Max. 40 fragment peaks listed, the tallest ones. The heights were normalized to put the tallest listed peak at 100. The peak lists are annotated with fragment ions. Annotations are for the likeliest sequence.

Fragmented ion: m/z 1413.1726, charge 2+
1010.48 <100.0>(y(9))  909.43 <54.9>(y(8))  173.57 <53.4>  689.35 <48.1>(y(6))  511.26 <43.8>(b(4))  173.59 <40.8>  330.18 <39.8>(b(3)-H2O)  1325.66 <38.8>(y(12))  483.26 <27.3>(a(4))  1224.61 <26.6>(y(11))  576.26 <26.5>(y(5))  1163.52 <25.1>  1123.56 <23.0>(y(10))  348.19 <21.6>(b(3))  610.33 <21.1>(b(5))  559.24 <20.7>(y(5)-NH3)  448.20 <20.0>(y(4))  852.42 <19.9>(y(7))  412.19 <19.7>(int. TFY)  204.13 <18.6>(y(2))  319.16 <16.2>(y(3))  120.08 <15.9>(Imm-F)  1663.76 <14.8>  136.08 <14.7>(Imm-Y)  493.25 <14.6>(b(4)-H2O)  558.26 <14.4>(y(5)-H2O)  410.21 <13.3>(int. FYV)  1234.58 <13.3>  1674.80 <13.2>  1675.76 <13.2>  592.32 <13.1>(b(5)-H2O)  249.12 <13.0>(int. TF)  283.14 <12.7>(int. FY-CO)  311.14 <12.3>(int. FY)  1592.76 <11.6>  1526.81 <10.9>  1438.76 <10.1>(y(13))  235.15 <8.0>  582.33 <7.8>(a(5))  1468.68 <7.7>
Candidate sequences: {"VTFYVLENGQC(mmts)SLTTITGYLQEDGK": "secure"}
Mods: methylthio (MMTS) blocking on C11; Chemical formula: C124H193N29O42S2; Monoisotopic mass: 2824.3299 Da; Backbone bonds with an ion: 15 of 24; Protein: Predicted gene 5938 (Gm5938, A2AEN9); Taxon: Mus musculus; Residues the ladder does not order: V1-F3, L6-S12, G24-K25

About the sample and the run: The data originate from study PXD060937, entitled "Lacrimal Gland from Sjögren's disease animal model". Species of origin: Mus musculus. Conditions of this sample: material: lacrimal gland; strain: NOR/LtJ (NOD-derived); health: Sjögren's disease model (dry eye); time: 38 weeks of age; extract: urea lysate, S-Trap tryptic digest. The protease here was trypsin. Tandem mass spectra were obtained on Orbitrap Fusion ETD by means of HCD fragmentation.